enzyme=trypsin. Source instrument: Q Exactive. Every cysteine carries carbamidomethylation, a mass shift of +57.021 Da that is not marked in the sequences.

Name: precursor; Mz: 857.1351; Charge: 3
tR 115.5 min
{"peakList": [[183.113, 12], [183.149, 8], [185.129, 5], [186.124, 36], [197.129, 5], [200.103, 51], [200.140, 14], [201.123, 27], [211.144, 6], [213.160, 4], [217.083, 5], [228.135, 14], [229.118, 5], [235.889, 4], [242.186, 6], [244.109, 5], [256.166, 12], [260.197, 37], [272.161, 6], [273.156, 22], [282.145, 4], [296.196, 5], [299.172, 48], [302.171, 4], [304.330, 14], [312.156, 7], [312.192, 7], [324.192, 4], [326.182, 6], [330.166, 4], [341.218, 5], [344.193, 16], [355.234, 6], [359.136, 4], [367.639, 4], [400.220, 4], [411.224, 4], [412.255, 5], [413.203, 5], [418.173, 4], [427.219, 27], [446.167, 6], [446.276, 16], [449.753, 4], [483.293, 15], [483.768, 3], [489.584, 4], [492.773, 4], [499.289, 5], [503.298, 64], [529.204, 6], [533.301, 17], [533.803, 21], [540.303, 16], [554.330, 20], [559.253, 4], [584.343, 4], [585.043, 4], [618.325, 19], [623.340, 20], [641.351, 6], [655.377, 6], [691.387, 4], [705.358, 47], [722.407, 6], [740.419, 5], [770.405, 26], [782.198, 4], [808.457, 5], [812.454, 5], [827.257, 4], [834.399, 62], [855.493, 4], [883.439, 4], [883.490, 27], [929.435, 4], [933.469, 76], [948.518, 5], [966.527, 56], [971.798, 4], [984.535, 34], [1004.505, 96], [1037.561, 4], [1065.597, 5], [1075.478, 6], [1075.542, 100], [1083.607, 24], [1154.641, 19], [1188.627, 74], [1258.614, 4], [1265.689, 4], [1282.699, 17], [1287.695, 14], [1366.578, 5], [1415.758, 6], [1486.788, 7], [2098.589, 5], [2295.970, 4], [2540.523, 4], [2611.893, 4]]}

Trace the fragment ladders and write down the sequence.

The precursor has m/z 857.1351 and charge 3+, which gives a neutral mass of 2568.383 Da.

y ladder, starting at 19.018 for water plus a proton, read from the C-terminus:
y2 260.197: +241.179 = a mass that would fit K + L/I
y3 446.276: +186.079 = W
y4 503.298: +57.022 = G
y5 618.325: +115.027 = D
y6 705.358: +87.033 = S
y7 834.399: +129.041 = E
y8 933.469: +99.070 = V
y9 1004.505: +71.036 = A
y10 1075.542: +71.037 = A
y11 1188.627: +113.085 = L/I
y12 1287.695: +99.068 = V
y13 1415.758: +128.063 = Q
y14 1486.788: +71.030 = A
From the last y ion to the intact peptide (MH+): 1082.60 = a gap of unknown composition

b series, read from the N-terminus, starting from a proton (1.007):
b? 344.193: +343.186 = a gap of unknown composition
b? 554.330: +210.137 = a mass that would fit L/I + P
b? 655.377: +101.047 = T
b? 770.405: +115.028 = D
b? 883.490: +113.085 = L/I
b? 984.535: +101.045 = T
b? 1083.607: +99.072 = V
b? 1154.641: +71.034 = A
b? 1282.699: +128.058 = Q

These steps get as far as [gap 343.186][gap 210.137]TDLTVAQVLAAVESDGW[gap 241.179], leaving the gaps open. L = Leu or Ile.

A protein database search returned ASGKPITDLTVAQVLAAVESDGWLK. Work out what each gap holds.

- ASGK: calculated 343.186, observed 343.186
- PI: calculated 210.137, observed 210.137
- LK: calculated 241.179, observed 241.179
The whole peptide comes to 2568.380 Da, against 2568.383 measured.

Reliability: very strong
What each peak is: 1075.54 [y10], 1004.51 [y9], 933.47 [y8], 1188.63 [y11], 503.30 [y4], 834.40 [y7], 966.53 [b10-H2O], 200.10 [int(AQ)], 299.17 [int(VAQ)], 705.36 [y6], 260.20 [y2], 186.12 [int(GK)], 984.54 [b10], 427.22 [int(PITD)], 201.12 [int(TV)], 883.49 [b9], 770.41 [b8], 1083.61 [b11], 273.16 [int(SGK)], 533.80 [b11-H2O^2+i], 554.33 [b6], 618.33 [y5], 1154.64 [b12], 1282.70 [b13], 533.30 [b11-H2O^2], 446.28 [y3], 540.30 [int(PITDL)], 344.19 [b4], 228.14 [int(QV)], 1287.70 [y12], 200.14 [int(QV-CO)], 256.17 [int(LAA)], 183.11 [int(TV-H2O)], 183.15 [int(PI-CO)], 312.16 [int(ITD-H2O)], 312.19 [int(PIT)], 1486.79 [y14], 326.18 [b4-H2O], 641.35 [int(PITDLT)], 242.19 [y2-H2O], 211.14 [int(PI)], 446.17 [int(SDGW)], 1415.76 [y13], 655.38 [b7], 355.23 [int(VLAA)], 272.16 [int(TVA)], 185.13 [int(LA)], 412.26 [int(AQVL)], 1065.60 [b11-H2O], 217.08 [int(TD)], 244.11 [int(GW)], 341.22 [int(QVL)], 229.12 [int(DL)], 691.39 [b14^2], 330.17 [int(ITD)], 213.16 [int(VL)], 359.14 [int(DGW)], 400.22 [int(TVAQ)], 492.77 [b10^2], 855.49 [a9], 483.77 [b10-H2O^2]